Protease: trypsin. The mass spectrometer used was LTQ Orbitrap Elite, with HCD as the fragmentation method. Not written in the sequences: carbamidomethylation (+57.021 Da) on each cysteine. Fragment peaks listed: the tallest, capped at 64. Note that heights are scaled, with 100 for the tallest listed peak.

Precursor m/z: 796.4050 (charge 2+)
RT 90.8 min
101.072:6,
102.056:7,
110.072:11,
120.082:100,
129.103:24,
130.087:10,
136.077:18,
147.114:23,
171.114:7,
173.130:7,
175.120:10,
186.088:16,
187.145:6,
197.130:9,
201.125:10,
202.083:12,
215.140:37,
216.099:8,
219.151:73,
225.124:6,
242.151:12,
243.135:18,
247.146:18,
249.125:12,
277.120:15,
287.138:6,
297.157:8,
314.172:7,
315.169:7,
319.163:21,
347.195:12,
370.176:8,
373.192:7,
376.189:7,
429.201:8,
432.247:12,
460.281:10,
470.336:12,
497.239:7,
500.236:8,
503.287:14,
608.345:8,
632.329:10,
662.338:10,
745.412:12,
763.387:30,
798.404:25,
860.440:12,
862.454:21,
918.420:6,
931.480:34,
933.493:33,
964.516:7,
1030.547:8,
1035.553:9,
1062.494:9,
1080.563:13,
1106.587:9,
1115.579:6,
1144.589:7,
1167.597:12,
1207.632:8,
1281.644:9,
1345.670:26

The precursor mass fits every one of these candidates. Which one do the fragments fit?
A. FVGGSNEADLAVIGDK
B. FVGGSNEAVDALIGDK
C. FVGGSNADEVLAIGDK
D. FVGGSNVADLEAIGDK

D (FVGGSNVADLEAIGDK).

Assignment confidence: firm, 99%
Interpreted peaks:
147.114 → y1+
319.163 → y3+
432.247 → y4+
503.287 → y5+
632.329 → y6+
745.412 → y7+
860.440 → y8+
931.480 → y9+
1030.547 → y10+
1144.589 → y11+
1345.670 → y14+
247.146 → b2+
129.103 → y1-H2O+
130.087 → y1-NH3+
219.151 → a2+
171.114 → int VA
202.083 → int SN
215.140 → int LE-CO
225.124 → int LE-H2O
242.151 → int AIG
243.135 → int LE
314.172 → int LEA
429.201 → int ADLE
102.056 → immonium E
120.082 → immonium F
Probable second peptide in the scan: VTNATAADQIYNAIK, charge 2, m/z 796.92; its peaks: b2+ 201.125, b3+ 315.169, y5+ 608.345, y8+ 964.516, y9+ 1035.553, y10+ 1106.587, y11+ 1207.632